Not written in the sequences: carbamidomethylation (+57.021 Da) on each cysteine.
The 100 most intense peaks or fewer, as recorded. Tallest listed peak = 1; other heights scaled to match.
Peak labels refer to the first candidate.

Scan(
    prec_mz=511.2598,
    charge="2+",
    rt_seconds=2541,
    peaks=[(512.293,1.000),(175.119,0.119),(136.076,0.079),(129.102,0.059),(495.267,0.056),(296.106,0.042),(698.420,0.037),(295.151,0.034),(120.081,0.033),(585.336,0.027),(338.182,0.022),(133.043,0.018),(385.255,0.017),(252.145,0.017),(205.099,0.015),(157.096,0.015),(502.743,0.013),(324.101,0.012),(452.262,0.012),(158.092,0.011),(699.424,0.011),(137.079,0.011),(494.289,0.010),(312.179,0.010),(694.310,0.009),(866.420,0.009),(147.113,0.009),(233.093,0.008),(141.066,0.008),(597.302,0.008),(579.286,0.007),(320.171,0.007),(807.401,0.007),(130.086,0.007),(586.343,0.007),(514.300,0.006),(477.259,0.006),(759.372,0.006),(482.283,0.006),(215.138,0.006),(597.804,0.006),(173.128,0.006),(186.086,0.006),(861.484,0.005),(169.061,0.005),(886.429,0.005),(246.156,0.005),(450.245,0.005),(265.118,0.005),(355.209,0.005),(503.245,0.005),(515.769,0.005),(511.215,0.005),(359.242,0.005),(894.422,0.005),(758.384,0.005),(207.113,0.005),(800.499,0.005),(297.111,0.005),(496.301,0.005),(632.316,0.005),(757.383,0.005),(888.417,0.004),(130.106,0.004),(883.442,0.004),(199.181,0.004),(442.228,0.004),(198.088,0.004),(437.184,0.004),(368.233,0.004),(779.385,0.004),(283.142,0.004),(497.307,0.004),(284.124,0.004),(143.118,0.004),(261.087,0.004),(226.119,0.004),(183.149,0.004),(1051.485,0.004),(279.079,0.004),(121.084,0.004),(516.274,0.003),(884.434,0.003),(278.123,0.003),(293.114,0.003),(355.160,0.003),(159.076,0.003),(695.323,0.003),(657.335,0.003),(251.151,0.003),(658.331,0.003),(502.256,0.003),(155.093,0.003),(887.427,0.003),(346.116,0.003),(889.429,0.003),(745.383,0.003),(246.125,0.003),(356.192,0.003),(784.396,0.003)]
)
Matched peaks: 175.12 is y1 +R, 385.26 is y3 +PL, 514.30 is y4 +E, 585.34 is y5 +A, 698.42 is y6 +L, 861.48 is y7 +Y, 324.10 is b2 +CY, 437.18 is b3 +L, 158.09 is y1-17, 368.23 is y3-17, 133.04 is a1, 296.11 is a2, 502.26 is precursor-18^2, 502.74 is precursor-17^2, 136.08 is Y immonium, 137.08 is Y immonium iso1, 297.11 is a2 iso1, 503.25 is precursor-17^2 iso1, 586.34 is y5 iso1, 699.42 is y6 iso1
What it could be:
  CYLAEPLR	0.99
Modifications: only the fixed ones; Chemical formula: C45H72N12O13S; Mass error: -1.2 ppm; Backbone bonds with an ion: 6 of 7; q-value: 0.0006; Species: Dicentrarchus labrax; Precursor neutral mass: 1020.505 Da

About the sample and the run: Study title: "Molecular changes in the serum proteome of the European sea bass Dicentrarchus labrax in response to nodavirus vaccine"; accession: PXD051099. organism=Dicentrarchus labrax. The study characterises the serum proteome of European sea bass by shotgun proteomics and compares serum from fish vaccinated against red-spotted grouper nervous necrosis nodavirus (RGNNV) with serum from unvaccinated fish. enzyme=trypsin. The instrument used was Orbitrap Exploris 480.